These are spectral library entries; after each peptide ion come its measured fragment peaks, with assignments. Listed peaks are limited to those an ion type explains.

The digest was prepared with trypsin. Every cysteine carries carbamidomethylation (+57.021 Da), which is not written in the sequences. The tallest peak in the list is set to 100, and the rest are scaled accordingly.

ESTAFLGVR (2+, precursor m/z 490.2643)
74.060 67 Imm-T
84.044 34 Imm-E-H2O
86.096 36 Imm-L/I
102.055 30 a1
120.081 50 Imm-F
145.097 15 internal TA-CO
158.092 13 y1-NH3
173.092 11 internal TA
175.119 52 y1
189.087 18 a2
199.071 19 b2-H2O
217.082 12 b2
300.119 37 b3-H2O
331.208 69 y3
371.155 32 b4-H2O
444.293 89 y4
591.360 100 y5
662.398 37 y6
763.447 25 y7
Posterior probability: 99%